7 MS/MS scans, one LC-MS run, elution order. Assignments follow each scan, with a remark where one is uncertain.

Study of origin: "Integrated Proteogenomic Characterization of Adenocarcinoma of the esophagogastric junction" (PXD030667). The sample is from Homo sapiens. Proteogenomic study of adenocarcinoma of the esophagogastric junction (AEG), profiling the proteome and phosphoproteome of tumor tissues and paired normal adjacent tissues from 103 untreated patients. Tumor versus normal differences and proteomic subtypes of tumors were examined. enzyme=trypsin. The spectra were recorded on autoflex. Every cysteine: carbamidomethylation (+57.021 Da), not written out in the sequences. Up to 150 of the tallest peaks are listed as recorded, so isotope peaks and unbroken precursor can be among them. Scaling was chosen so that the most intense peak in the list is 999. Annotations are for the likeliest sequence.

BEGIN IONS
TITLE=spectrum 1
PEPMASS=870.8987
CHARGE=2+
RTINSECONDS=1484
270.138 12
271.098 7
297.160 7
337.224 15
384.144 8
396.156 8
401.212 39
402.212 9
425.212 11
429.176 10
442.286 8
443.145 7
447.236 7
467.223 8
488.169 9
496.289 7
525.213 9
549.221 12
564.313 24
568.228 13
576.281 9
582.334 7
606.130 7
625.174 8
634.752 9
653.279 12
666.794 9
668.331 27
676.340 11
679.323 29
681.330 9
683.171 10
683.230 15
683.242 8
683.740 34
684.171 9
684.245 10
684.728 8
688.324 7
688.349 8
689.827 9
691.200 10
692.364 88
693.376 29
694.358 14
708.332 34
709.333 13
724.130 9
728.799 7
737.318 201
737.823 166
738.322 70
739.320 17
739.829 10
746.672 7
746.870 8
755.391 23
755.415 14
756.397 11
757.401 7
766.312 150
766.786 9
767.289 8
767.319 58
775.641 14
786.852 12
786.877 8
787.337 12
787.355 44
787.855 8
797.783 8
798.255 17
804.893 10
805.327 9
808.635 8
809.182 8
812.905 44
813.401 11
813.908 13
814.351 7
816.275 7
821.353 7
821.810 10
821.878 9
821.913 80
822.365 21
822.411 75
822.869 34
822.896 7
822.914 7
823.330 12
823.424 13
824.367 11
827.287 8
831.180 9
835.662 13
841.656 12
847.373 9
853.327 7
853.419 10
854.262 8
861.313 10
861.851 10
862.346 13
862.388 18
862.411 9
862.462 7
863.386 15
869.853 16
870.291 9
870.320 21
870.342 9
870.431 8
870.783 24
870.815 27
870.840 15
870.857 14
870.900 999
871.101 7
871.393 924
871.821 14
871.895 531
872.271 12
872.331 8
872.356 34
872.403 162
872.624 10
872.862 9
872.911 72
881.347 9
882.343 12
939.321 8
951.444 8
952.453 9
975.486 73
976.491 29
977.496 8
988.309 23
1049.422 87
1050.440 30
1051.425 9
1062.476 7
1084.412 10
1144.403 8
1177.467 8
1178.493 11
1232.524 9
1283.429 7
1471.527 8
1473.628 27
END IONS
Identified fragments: 401.212 -> y3 | 766.312 -> y6 | 881.347 -> y7 | 1049.422 -> y9 | 525.213 -> y9^2+ | 1177.467 -> y10 | 653.279 -> y11^2+ | 1473.628 -> y13 | 737.318 -> y13^2+ | 786.852 -> y14^2+ | 822.365 -> y15^2+ | 564.313 -> b6 | 692.364 -> b7 | 975.486 -> b10 | 668.331 -> y6-H3PO4 | 951.444 -> y9-H3PO4 | 688.324 -> y13-H3PO4^2+ | 728.799 -> y13-NH3^2+ | 821.913 -> precursor-H3PO4^2+ | 862.388 -> precursor-NH3^2+ | 870.900 -> precursor^2+ | 425.212 -> internal-PAQQ | 402.212 -> y3 13C | 737.823 -> y13^2+ 13C | 738.322 -> y13^2+ 13C2 | 767.319 -> y6 13C | 822.411 -> precursor-H3PO4^2+ 13C | 822.869 -> y15^2+ 13C | 822.914 -> precursor-H3PO4^2+ 13C2 | 952.453 -> y9-H3PO4 13C | 976.491 -> b10 13C | 977.496 -> b10 13C2
Candidate sequences:
1) PAVPAQQPADPST[+79.9663]PER [more likely than not, 65%]
2) PAVPAQQPADPS[+79.9663]TPER [less likely, 30%]
From protein: Zinc finger protein 185 (ZNF185, O15231)

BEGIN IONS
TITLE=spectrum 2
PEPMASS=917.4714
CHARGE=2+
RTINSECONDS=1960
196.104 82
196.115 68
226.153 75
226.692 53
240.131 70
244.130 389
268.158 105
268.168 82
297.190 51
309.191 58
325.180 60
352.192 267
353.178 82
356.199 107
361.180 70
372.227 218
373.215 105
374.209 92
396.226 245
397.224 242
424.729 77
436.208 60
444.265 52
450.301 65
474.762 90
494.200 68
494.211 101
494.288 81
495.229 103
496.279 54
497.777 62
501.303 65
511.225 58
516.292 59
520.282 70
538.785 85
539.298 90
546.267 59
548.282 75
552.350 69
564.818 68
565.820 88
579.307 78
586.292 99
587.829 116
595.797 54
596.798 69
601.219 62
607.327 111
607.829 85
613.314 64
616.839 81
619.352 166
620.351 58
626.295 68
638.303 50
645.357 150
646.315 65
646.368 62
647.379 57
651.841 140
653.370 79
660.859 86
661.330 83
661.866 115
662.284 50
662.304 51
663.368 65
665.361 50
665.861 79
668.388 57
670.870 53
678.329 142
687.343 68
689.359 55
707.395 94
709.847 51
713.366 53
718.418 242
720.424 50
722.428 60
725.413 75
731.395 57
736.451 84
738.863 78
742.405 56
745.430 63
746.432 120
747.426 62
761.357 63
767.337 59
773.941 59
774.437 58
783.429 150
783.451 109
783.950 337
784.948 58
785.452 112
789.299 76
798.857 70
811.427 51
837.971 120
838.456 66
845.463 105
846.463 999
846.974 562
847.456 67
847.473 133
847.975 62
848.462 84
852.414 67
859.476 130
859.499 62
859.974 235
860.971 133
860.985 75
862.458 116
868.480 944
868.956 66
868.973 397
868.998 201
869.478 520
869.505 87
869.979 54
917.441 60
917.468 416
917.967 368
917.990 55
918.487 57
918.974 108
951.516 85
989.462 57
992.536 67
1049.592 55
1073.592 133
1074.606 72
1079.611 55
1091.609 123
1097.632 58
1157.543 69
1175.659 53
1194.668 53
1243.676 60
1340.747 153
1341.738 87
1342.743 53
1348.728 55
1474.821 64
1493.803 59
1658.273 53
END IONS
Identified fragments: 244.130 -> y2 | 372.227 -> y3 | 645.357 -> y6 | 845.463 -> y8 | 1073.592 -> y10 | 1243.676 -> y12 | 1340.747 -> y13 | 670.870 -> y13^2+ | 783.451 -> y15^2+ | 494.200 -> b4 | 662.284 -> b6 | 761.357 -> b7 | 989.462 -> b9 | 661.866 -> y13-H2O^2+ | 396.226 -> b4-H3PO4 | 992.536 -> b10-H3PO4 | 1091.609 -> b11-H3PO4 | 586.292 -> b11-H2O^2+ | 687.343 -> b13-H2O^2+ | 868.480 -> precursor-H3PO4^2+ | 917.468 -> precursor^2+ | 268.168 -> internal-PAV | 297.190 -> internal-KPA | 496.279 -> internal-PAVVE | 917.967 -> precursor^2+ 13C
Candidate sequences:
1) TS[+79.9663]PKPAVVETVTTAKPQ [highly likely, 85%]
2) T[+79.9663]SPKPAVVETVTTAKPQ [less likely, 10%]
Formula: C77H133N20O29P; Monoisotopic mass: 1832.9285 Da; Backbone bonds with an ion: 9 of 16; From protein: Methionine--tRNA ligase, cytoplasmic (MARS1, P56192)

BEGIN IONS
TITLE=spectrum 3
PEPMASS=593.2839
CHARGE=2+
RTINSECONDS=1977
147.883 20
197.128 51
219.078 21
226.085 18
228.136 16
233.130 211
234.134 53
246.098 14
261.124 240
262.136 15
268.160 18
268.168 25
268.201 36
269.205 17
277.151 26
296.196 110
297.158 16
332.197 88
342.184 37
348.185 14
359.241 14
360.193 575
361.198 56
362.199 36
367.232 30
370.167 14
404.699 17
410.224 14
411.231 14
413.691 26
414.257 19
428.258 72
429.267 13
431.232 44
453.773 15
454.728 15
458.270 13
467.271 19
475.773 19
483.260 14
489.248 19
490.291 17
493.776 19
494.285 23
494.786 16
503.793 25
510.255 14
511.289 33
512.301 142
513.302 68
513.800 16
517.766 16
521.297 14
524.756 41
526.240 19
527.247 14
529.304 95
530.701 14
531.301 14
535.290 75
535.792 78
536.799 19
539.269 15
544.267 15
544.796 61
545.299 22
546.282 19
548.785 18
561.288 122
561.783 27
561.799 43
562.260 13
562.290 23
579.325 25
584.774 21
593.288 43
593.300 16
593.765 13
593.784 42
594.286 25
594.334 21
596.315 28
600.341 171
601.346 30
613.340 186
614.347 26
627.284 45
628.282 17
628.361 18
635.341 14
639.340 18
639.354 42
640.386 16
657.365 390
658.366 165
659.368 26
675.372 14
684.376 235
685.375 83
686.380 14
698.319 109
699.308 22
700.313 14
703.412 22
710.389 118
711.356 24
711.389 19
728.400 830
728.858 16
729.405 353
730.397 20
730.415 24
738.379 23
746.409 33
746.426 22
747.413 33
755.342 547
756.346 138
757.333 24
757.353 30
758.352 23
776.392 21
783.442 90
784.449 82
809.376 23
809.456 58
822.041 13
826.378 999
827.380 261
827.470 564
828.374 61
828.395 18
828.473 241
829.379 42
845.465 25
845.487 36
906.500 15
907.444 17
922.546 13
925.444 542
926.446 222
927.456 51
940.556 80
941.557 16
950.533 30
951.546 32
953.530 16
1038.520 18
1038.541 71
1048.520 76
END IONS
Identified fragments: 359.241 -> y3 | 526.240 -> y4 | 627.284 -> y5 | 698.319 -> y6 | 755.342 -> y7 | 826.378 -> y8 | 413.691 -> y8^2+ | 925.444 -> y9 | 1038.541 -> y10 | 261.124 -> b2 | 360.193 -> b3 | 431.232 -> b4 | 428.258 -> y4-H3PO4 | 529.304 -> y5-H3PO4 | 600.341 -> y6-H3PO4 | 657.365 -> y7-H3PO4 | 728.400 -> y8-H3PO4 | 827.470 -> y9-H3PO4 | 907.444 -> y9-H2O | 940.556 -> y10-H3PO4 | 197.128 -> b2-CH4SO | 296.196 -> b3-CH4SO | 342.184 -> b3-H2O | 367.232 -> b4-CH4SO | 233.130 -> a2 | 332.197 -> a3 | 561.288 -> precursor-CH4SO^2+ | 584.774 -> precursor-NH3^2+ | 593.288 -> precursor^2+ | 234.134 -> a2 13C | 361.198 -> b3 13C | 527.247 -> y4 13C | 593.784 -> precursor^2+ 13C | 594.286 -> precursor^2+ 13C2 | 601.346 -> y6-H3PO4 13C | 628.282 -> y5 13C | 658.366 -> y7-H3PO4 13C | 659.368 -> y7-H3PO4 13C2 | 729.405 -> y8-H3PO4 13C | 730.415 -> y8-H3PO4 13C2 | 756.346 -> y7 13C | 757.353 -> y7 13C2 | 758.352 -> y7 13C3 | 827.380 -> y8 13C | 828.473 -> y9-H3PO4 13C | 926.446 -> y9 13C | 927.456 -> y9 13C2 | 941.557 -> y10-H3PO4 13C
Candidate sequences:
1) M[+15.9949]LVAGATS[+79.9663]IAR [almost certain, 98%]
Formula: C46H85N14O18PS; Monoisotopic mass: 1184.5625 Da; Backbone bonds with an ion: 8 of 10; From protein: Vinculin (VCL, P18206)

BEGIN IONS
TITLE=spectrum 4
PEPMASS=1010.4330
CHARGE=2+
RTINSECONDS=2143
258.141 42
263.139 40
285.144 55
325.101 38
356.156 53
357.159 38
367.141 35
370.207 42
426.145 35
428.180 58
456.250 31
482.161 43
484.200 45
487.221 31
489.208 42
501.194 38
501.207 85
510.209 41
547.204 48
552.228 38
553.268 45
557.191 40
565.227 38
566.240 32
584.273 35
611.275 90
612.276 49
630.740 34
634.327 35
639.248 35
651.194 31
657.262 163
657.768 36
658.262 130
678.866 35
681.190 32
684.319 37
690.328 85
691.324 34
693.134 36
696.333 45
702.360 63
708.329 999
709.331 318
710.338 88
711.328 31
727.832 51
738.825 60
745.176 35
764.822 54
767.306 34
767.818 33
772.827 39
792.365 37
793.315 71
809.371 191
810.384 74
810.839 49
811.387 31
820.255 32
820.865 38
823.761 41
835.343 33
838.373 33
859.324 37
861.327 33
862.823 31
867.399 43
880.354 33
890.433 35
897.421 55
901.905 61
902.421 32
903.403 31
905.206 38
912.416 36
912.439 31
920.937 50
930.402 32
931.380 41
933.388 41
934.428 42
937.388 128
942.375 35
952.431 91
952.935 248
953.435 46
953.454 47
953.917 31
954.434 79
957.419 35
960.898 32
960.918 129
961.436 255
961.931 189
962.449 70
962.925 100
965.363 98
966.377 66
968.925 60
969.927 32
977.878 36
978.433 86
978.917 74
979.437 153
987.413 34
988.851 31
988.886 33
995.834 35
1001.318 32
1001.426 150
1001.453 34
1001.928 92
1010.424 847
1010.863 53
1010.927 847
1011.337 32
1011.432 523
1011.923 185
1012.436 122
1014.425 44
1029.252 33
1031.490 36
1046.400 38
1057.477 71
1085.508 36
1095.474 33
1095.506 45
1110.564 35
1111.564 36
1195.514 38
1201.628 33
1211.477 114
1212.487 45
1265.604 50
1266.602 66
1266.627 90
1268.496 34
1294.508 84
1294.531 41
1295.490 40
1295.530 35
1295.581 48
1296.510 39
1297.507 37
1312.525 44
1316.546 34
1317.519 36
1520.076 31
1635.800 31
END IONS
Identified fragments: 356.156 -> y3 | 611.275 -> y6 | 708.329 -> y7 | 809.371 -> y8 | 1265.604 -> y12 | 810.839 -> y15^2+ | 501.207 -> b4 | 965.363 -> b8 | 1211.477 -> b10 | 1312.525 -> b11 | 690.328 -> y7-H2O | 890.433 -> y9-H2O | 711.328 -> y14-H3PO4^2+ | 657.262 -> b6-H3PO4 | 867.399 -> b8-H3PO4 | 1014.425 -> b9-H3PO4 | 1294.508 -> b11-H2O | 961.436 -> precursor-H3PO4^2+ | 1001.426 -> precursor-H2O^2+ | 1010.424 -> precursor^2+ | 612.276 -> y6 13C | 658.262 -> b6-H3PO4 13C | 709.331 -> y7 13C | 710.338 -> y7 13C2 | 961.931 -> precursor-H3PO4^2+ 13C | 1001.928 -> precursor-H2O^2+ 13C | 1010.927 -> precursor^2+ 13C | 1011.432 -> precursor^2+ 13C2 | 1212.487 -> b10 13C | 1266.602 -> y12 13C
Candidate sequences:
1) FHDTSS[+79.9663]PLM[+15.9949]VTPPSAEAH [more likely than not, 75%]
2) FHDTS[+79.9663]SPLM[+15.9949]VTPPSAEAH [less likely, 20%]
From protein: Epidermal growth factor receptor substrate 15-like 1 (EPS15L1, Q9UBC2)

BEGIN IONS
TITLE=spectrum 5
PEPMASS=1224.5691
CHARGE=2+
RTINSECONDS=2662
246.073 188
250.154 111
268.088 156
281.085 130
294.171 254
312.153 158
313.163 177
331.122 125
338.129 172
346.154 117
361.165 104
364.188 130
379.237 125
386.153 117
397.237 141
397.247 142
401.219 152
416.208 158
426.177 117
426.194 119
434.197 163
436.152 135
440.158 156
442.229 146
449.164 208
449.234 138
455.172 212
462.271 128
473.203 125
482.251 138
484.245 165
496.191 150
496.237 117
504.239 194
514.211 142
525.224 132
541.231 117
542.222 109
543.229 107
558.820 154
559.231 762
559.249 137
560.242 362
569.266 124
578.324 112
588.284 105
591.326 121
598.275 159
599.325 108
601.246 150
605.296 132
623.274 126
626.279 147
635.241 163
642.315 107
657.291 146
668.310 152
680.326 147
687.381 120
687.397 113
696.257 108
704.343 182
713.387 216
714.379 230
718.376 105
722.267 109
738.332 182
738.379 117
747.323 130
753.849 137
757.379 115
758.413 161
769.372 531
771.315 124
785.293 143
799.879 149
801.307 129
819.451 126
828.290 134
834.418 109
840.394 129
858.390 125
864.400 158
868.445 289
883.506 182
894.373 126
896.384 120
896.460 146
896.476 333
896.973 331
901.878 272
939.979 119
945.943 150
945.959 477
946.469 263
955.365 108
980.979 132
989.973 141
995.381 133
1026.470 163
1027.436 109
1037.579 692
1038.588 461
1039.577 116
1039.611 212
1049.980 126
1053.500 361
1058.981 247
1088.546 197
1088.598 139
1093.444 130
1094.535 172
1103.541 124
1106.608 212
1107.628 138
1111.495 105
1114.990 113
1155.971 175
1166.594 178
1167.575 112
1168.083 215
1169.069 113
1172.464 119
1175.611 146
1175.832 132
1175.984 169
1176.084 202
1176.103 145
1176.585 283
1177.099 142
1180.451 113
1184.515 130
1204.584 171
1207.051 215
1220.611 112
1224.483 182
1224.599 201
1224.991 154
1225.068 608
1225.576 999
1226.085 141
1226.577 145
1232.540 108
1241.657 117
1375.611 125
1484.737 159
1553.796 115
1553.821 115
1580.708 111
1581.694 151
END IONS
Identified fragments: 462.271 -> y4 | 687.381 -> y6 | 1037.579 -> y9 | 1204.584 -> y10 | 1580.708 -> y14 | 840.394 -> y15^2+ | 559.231 -> b5 | 769.372 -> b7 | 868.445 -> b8 | 1106.608 -> y10-H3PO4 | 738.332 -> y13-H2O^2+ | 896.476 -> y17-H3PO4^2+ | 939.979 -> y18-H3PO4^2+ | 455.172 -> b4-NH3 | 541.231 -> b5-H2O | 331.122 -> internal-DQS | 397.247 -> internal-SPLV | 896.973 -> y17-H3PO4^2+ 13C | 1038.588 -> y9 13C
Candidate sequences:
1) DLDQSPLVSSSDS[+79.9663]PPRPQPAFK [more likely than not, 75%]

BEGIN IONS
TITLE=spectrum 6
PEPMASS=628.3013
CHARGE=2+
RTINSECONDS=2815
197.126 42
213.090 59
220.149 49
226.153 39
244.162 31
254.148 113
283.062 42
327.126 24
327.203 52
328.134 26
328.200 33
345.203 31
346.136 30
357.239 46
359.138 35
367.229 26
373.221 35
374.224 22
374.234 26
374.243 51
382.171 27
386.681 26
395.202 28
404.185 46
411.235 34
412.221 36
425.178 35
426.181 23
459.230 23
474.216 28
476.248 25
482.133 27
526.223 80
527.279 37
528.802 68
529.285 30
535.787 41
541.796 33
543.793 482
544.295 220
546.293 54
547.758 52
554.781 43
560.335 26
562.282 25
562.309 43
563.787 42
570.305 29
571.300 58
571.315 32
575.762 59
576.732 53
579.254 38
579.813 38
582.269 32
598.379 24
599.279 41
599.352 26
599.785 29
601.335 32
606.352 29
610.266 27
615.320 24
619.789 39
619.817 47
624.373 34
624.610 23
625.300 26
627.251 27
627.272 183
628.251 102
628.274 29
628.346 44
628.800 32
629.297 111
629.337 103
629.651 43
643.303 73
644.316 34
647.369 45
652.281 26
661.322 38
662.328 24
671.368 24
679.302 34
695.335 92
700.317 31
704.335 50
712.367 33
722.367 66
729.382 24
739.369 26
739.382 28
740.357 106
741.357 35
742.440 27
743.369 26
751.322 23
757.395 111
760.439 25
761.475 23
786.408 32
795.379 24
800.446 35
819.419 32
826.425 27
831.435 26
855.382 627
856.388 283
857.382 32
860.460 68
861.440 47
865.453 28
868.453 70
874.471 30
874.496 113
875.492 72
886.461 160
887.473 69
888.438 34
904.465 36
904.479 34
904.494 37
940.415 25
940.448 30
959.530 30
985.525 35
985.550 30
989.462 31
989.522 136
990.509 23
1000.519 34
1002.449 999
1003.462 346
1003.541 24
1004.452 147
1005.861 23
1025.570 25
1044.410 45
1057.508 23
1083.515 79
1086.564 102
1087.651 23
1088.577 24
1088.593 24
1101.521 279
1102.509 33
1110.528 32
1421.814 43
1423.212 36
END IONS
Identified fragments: 244.162 -> y2 | 425.178 -> y3 | 526.223 -> y4 | 740.357 -> y6 | 855.382 -> y7 | 1002.449 -> y8 | 1101.521 -> y9 | 254.148 -> b3 | 327.203 -> y3-H3PO4 | 757.395 -> y7-H3PO4 | 904.479 -> y8-H3PO4 | 1003.541 -> y9-H3PO4 | 1083.515 -> y9-H2O | 712.367 -> b7-H2O | 226.153 -> a3 | 619.789 -> precursor-NH3^2+ | 741.357 -> y6 13C | 856.388 -> y7 13C
Candidate sequences:
1) GPVFDLTTT[+79.9663]PK [almost certain, 98%]
Formula: C54H87N12O20P; Monoisotopic mass: 1254.5897 Da; Backbone bonds with an ion: 7 of 10; From protein: Dihydropyrimidinase-related protein 3 (DPYSL3, Q14195)

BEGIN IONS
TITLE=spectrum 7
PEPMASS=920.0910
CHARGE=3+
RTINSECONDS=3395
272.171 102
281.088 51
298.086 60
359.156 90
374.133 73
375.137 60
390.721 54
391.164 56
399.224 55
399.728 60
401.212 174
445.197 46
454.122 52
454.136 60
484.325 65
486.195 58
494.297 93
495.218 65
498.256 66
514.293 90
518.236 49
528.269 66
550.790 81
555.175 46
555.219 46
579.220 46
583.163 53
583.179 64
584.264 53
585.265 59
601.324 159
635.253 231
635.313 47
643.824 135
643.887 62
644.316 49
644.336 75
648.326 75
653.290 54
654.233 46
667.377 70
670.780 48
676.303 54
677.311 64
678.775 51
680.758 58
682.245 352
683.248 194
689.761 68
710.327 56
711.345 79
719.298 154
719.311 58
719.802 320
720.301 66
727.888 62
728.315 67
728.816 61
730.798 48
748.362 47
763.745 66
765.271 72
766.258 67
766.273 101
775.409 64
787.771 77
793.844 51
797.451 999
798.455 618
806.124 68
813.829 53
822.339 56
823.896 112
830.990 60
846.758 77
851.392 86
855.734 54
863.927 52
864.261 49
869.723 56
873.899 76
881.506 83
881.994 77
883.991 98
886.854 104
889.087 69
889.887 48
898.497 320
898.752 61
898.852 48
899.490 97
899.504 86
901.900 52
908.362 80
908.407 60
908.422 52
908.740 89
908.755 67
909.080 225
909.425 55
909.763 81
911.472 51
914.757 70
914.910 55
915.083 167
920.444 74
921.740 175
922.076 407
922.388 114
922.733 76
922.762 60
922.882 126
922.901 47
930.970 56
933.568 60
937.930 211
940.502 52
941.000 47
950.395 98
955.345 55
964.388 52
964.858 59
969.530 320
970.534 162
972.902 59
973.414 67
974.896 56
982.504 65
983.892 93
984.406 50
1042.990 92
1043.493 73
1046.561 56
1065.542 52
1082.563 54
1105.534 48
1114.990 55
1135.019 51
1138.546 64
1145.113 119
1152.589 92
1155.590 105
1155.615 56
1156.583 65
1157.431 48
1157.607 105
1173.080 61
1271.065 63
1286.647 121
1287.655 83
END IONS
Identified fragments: 272.171 -> y2 | 401.212 -> y3 | 514.293 -> y4 | 601.324 -> y5 | 797.451 -> y7 | 399.224 -> y7^2+ | 898.497 -> y8 | 969.530 -> y9 | 1155.590 -> y11 | 454.136 -> b4 | 583.179 -> b5 | 682.245 -> b6 | 390.721 -> y7-NH3^2+ | 1138.546 -> y11-NH3 | 584.264 -> b6-H3PO4 | 765.271 -> b7-H3PO4 | 555.175 -> a5 | 359.156 -> internal-GEAT | 391.164 -> internal-SVM[+15.9949]G | 494.297 -> internal-PPVLS | 399.728 -> y7^2+ 13C | 585.265 -> b6-H3PO4 13C | 683.248 -> b6 13C | 766.273 -> b7-H3PO4 13C | 798.455 -> y7 13C | 970.534 -> y9 13C
Candidate sequences:
1) TNS[+79.9663]AEVT[+79.9663]PPVLSVM[+15.9949]GEATPVSIEPR picked at isotope +1 [less likely, 25%]
2) TNS[+79.9663]AEVTPPVLS[+79.9663]VM[+15.9949]GEATPVSIEPR picked at isotope +1 [less likely, 25%]
3) T[+79.9663]NSAEVT[+79.9663]PPVLSVM[+15.9949]GEATPVSIEPR picked at isotope +1 [less likely, 25%]
4) T[+79.9663]NSAEVTPPVLS[+79.9663]VM[+15.9949]GEATPVSIEPR picked at isotope +1 [less likely, 20%]
From protein: Mitotic deacetylase-associated SANT domain protein (MIDEAS, Q6PJG2)